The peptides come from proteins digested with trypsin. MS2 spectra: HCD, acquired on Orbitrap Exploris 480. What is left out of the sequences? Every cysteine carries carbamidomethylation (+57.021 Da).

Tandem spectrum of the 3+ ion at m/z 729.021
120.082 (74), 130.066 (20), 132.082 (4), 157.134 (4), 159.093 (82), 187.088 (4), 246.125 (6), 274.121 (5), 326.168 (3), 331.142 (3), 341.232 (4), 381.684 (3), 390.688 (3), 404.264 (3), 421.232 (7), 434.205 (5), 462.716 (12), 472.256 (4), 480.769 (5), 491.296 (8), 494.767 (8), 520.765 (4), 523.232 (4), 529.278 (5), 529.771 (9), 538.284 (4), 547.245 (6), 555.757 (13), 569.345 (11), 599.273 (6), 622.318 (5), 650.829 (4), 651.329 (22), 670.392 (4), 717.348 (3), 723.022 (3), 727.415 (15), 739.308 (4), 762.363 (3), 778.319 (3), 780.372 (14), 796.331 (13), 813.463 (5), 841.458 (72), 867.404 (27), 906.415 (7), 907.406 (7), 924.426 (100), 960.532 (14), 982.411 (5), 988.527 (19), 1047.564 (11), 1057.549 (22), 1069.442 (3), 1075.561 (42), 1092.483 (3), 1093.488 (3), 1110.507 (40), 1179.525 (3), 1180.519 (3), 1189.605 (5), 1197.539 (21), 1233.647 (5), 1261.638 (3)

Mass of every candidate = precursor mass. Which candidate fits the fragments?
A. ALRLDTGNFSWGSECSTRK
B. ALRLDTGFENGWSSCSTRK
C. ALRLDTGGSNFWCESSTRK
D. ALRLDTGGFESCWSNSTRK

Candidate A. Matched fragment ions of the b and y series: 25 for A, 8 for B, 8 for C and 6 for D.

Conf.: very strong
Assigned peaks: immonium F 120.082, a2 157.134, immonium W 159.093, internal SW-CO 246.125, internal SW 274.121, y5^2+ 326.168, internal SWG 331.142, b3 341.232, y6-H2O^2+ 381.684, y6^2+ 390.688, y3 404.264, b8^2+ 421.232, y7^2+ 434.205, y8^2+ 462.716, y4 491.296, b9^2+ 494.767, b10-H2O^2+ 529.278, b10-NH3^2+ 529.771, b10^2+ 538.284, y9-NH3^2+ 547.245, y9^2+ 555.757, b5 569.345, y10^2+ 599.273, b11-H2O^2+ 622.318, b12-H2O^2+ 650.829, y5 651.329, b6 670.392, precursor-H2O^3+ 723.022, b7 727.415, y6-H2O 762.363, y6 780.372, a8 813.463, b8 841.458, y7 867.404, y8-H2O 906.415, y8-NH3 907.406, y8 924.426, a9 960.532, b9 988.527, a10 1047.564, b10-H2O 1057.549, b10 1075.561, y9-NH3 1093.488, y9 1110.507, y10-H2O 1179.525, y10-NH3 1180.519, y10 1197.539, a11 1233.647, b11 1261.638